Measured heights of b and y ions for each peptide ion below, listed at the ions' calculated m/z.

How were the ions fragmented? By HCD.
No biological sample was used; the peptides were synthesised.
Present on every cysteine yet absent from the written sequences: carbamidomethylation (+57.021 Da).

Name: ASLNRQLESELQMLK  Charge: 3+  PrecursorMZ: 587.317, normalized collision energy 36
    147.113,93 (y1)
    159.076,56 (b2)
    260.197,67 (y2)
    391.237,55 (y3)
    392.227,7 (b7++)
    519.296,37 (y4)
    542.305,43 (b5)
    632.380,60 (y5)
    670.363,71 (b6)
    687.874,10 (y11++)
    744.896,46 (y12++)
    761.423,38 (y6)
    783.447,29 (b7)
    801.438,57 (y13++)
    844.954,32 (y14++)
    848.455,100 (y7)
    912.490,26 (b8)
    977.497,33 (y8)
    1128.564,10 (b10)

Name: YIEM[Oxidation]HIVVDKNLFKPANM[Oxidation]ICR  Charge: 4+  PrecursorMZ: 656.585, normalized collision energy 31
    175.119,24 (y1)
    277.155,32 (b2)
    402.191,6 (b6++)
    406.197,6 (b3)
    439.205,38 (y7++)
    448.234,6 (y3)
    503.252,21 (y8++)
    541.610,6 (y13+++)
    558.773,6 (b9++)
    576.786,15 (y9++)
    595.269,6 (y4)
    633.328,15 (y10++)
    690.350,26 (y11++)
    691.036,18 (y17+++)
    740.048,6 (y18+++)
    754.397,15 (y12++)
    783.062,24 (y19+++)
    803.376,21 (b6)
    811.911,9 (y13++)
    861.445,18 (y14++)
    877.402,100 (y7)
    902.444,29 (b7)
    910.979,26 (y15++)
    967.521,15 (y16++)
    1001.512,9 (b8)
    1005.497,15 (y8)
    1036.051,6 (y17++)
    1116.539,12 (b9)
    1152.565,6 (y9)

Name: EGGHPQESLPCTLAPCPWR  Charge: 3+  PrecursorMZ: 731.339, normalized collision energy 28
    175.119,3 (y1)
    358.171,22 (y5++)
    381.152,4 (b4)
    393.689,5 (y6++)
    458.251,9 (y3)
    468.215,2 (b9++)
    516.741,3 (b10++)
    596.756,3 (b11++)
    606.263,2 (b6)
    618.282,4 (y4)
    629.297,23 (y10++)
    647.280,8 (b12++)
    703.822,5 (b13++)
    715.334,100 (y5)
    735.306,3 (b7)
    739.341,3 (b14++)
    786.372,36 (y6)
    822.338,8 (b8)
    899.456,15 (y7)
    935.422,44 (b9)
    1000.503,11 (y8)
    1160.534,4 (y9)
    1192.505,2 (b11)
    1257.587,6 (y10)
    1293.553,1 (b12)
    1477.674,3 (b14)

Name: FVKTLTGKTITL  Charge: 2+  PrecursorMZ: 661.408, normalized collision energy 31
    132.102,6 (y1)
    233.150,67 (y2)
    247.144,26 (b2)
    346.234,3 (y3)
    375.239,15 (b3)
    438.271,4 (b8++)
    476.287,32 (b4)
    488.795,22 (b9++)
    538.340,100 (y10++)
    545.337,18 (b10++)
    587.874,8 (y11++)
    589.371,11 (b5)
    595.861,14 (b11++)
    632.398,22 (y6)
    690.419,13 (b6)
    733.445,35 (y7)
    747.440,5 (b7)
    846.529,26 (y8)
    875.535,8 (b8)
    947.577,46 (y9)
    976.583,9 (b9)
    1075.672,27 (y10)
    1089.667,13 (b10)

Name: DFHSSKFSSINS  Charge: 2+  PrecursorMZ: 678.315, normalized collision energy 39
    106.050,16 (y1)
    220.093,36 (y2)
    263.103,5 (b2)
    400.162,100 (b3)
    425.198,4 (b7++)
    468.714,5 (b8++)
    487.194,36 (b4)
    512.230,3 (b9++)
    574.226,16 (b5)
    702.321,18 (b6)
    849.389,10 (b7)
    936.421,5 (b8)
    1023.453,7 (b9)

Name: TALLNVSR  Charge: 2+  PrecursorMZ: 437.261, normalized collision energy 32
    173.092,58 (b2)
    175.119,18 (y1)
    262.151,9 (y2)
    286.176,18 (b3)
    294.677,2 (y5++)
    361.219,11 (y3)
    475.262,78 (y4)
    588.346,100 (y5)
    701.430,92 (y6)
    772.468,13 (y7)

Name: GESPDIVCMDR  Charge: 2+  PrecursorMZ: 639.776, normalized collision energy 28
    175.119,6 (y1)
    187.071,23 (b2)
    274.103,11 (b3)
    290.146,3 (y2)
    421.186,6 (y3)
    486.183,1 (b5)
    503.228,100 (y8++)
    546.744,41 (y9++)
    581.217,40 (y4)
    599.267,5 (b6)
    680.285,53 (y5)
    698.336,2 (b7)
    793.370,24 (y6)
    908.396,21 (y7)
    1005.449,41 (y8)
    1092.481,14 (y9)

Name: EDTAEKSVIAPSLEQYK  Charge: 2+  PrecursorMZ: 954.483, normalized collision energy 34
    147.113,19 (y1)
    245.077,12 (b2)
    310.176,30 (y2)
    346.124,24 (b3)
    417.162,13 (b4)
    438.235,18 (y3)
    546.204,12 (b5)
    567.277,19 (y4)
    674.299,6 (b6)
    680.361,10 (y5)
    681.885,4 (y12++)
    761.331,20 (b7)
    767.393,9 (y6)
    860.400,9 (b8)
    864.446,100 (y7)
    889.962,3 (y16++)
    935.483,62 (y8)
    973.484,6 (b9)
    1044.521,12 (b10)
    1048.567,36 (y9)
    1147.636,17 (y10)
    1228.606,3 (b12)
    1234.668,43 (y11)
    1341.690,3 (b13)
    1362.763,16 (y12)
    1491.805,3 (y13)

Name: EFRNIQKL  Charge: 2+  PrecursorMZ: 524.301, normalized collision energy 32
    132.102,5 (y1)
    260.197,37 (y2)
    433.219,5 (b3)
    458.754,7 (b7++)
    459.780,7 (y7++)
    547.262,17 (b4)
    660.346,50 (b5)
    788.405,100 (b6)
    916.500,9 (b7)